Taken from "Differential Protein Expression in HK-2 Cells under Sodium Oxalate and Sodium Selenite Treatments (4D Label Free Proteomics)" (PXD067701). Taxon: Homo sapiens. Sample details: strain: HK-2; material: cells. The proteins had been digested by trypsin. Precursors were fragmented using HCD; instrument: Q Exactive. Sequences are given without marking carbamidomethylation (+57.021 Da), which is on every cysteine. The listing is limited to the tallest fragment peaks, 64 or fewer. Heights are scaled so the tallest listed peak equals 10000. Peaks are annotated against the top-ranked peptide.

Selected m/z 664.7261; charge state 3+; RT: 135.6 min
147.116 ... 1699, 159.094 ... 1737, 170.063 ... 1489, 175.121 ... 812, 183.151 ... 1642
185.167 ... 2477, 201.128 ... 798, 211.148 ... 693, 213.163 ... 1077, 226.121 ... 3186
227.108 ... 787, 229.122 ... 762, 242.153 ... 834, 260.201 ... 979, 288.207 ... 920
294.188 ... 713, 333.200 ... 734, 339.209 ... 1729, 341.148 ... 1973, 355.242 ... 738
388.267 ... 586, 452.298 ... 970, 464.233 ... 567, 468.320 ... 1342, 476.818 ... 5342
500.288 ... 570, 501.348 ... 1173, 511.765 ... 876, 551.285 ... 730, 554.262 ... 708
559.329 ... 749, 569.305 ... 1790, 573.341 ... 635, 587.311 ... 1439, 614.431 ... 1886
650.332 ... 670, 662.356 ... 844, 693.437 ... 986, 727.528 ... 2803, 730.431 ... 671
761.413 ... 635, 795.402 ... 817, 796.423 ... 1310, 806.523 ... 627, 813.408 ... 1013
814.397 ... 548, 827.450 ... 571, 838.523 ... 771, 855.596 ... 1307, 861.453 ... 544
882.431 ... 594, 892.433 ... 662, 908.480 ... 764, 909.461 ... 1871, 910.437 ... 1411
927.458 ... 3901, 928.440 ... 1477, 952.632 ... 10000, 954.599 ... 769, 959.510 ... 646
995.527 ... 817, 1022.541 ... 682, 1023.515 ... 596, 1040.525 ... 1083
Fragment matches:
y1 +K: 147.12
y2 +L: 260.20
y3 +Q: 388.27
y4 +L: 501.35
y5 +L: 614.43
y6 +I: 727.53
y8 +PQ: 952.63
y8(2+): 476.82
b5: 587.31
b7 +PE: 813.41
b8 +N: 927.46
b8(2+): 464.23
b9 +L: 1040.53
b10(2+) +P: 569.31
b7-H2O: 795.40
b8-H2O: 909.46
b8-NH3: 910.44
b9-H2O: 1022.54
b9-NH3: 1023.52
b9-H2O(2+): 511.77
int. LPQ: 339.21
int. PEN: 341.15
int. QIL: 355.24
int. PQILLQ: 693.44
Top hit: EDKITPENLPQILLQLK
Confidence: probable, 90%
Could also be: none
Modifications: none
Calculated mass: 1991.1303 Da
Error: +13.1 ppm
Explained intensity: 54%
Cleavages seen: 11 of 16
Precursor neutral mass: 1991.156 Da
Order not shown by the fragments: E1-T5, P6-E7